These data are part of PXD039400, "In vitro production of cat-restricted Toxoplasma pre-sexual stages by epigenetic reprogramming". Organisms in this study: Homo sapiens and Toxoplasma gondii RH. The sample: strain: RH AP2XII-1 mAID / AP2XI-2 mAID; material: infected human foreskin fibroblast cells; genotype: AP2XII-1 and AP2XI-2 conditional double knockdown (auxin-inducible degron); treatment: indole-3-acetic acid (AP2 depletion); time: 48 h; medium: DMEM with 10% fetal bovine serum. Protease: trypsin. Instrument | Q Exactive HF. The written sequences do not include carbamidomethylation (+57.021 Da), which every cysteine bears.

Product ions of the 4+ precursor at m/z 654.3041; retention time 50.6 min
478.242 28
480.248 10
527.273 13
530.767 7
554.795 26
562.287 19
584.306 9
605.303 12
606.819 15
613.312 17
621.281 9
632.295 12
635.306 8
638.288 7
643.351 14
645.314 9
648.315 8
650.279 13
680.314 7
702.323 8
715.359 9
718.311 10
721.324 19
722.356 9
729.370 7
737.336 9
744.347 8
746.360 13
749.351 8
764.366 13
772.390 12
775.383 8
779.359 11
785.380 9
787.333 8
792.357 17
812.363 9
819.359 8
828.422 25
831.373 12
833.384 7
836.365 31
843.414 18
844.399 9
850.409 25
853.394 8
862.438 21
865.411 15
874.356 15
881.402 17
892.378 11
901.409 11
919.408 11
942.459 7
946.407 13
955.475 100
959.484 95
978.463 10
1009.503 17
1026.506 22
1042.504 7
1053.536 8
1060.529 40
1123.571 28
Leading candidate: SGDKGEGSSSYNAASGVTPSEDDRLK 60%
Fragment matches: 480.248 -> y8++; 530.767 -> y9++; 718.311 -> b8; 775.383 -> y6; 787.333 -> b9-H2O; 819.359 -> b18-H2O++; 844.399 -> y7-H2O; 853.394 -> y16-NH3++; 862.438 -> y7; 874.356 -> b10-H2O; 892.378 -> b10; 942.459 -> y8-NH3; 959.484 -> y8; 1042.504 -> y9-H2O; 1060.529 -> y9